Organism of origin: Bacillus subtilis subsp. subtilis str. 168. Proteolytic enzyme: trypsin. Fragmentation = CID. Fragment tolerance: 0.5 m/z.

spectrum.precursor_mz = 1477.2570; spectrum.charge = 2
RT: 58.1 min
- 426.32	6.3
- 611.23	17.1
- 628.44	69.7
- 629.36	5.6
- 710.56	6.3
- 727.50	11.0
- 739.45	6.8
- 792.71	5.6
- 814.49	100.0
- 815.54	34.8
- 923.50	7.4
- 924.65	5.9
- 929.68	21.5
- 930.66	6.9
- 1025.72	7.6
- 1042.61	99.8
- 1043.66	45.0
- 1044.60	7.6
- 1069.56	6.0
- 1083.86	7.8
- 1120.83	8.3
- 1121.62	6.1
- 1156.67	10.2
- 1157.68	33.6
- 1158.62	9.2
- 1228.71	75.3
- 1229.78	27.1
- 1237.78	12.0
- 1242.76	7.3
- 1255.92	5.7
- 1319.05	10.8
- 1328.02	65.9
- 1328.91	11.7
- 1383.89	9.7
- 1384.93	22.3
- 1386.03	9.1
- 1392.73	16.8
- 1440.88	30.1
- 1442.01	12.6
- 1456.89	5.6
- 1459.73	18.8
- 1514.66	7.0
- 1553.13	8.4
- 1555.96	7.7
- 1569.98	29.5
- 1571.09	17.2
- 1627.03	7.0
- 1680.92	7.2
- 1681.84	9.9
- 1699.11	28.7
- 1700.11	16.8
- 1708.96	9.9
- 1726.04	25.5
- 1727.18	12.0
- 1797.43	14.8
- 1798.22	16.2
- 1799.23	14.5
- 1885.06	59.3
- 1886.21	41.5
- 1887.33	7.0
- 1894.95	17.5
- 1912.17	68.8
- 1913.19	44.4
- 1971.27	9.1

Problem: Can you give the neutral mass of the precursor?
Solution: Multiplying (m/z − 1.00728) by 2 gives a neutral mass of 2952.499 Da.

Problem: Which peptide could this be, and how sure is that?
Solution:
1. AVEGNTALANKSVEELVADLDSVPENIR	99%

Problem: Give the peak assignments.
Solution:
y5	628.44
y5 13C	629.36
y6-17	710.56
y6	727.50
b8-17	739.45
y7	814.49
y7 13C	815.54
b10-18	923.50
y8	929.68
y8 13C	930.66
y9-17	1025.72
y9	1042.61
y9 13C	1043.66
b11	1069.56
b12	1156.67
y10	1157.68
y10 13C	1158.62
y11	1228.71
y11 13C	1229.78
b13-18	1237.78
b13	1255.92
y25-18(2+)	1319.05
y25(2+) or y12	1328.02
b14	1384.93
b14 13C	1386.03
y13	1440.88
y13 13C	1442.01
y14	1569.98
y14 13C	1571.09
b16	1627.03
y15-18	1680.92
y15-17	1681.84
y15	1699.11
y15 13C	1700.11
b17-17	1708.96
b17	1726.04
b17 13C	1727.18
y17	1885.06
y17 13C	1886.21
b19-17	1894.95
b19	1912.17
b19 13C	1913.19

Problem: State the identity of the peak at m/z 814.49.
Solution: The signal at m/z 814.49 corresponds to y7, namely the last 7 residues (SVPENIR), charge 1+.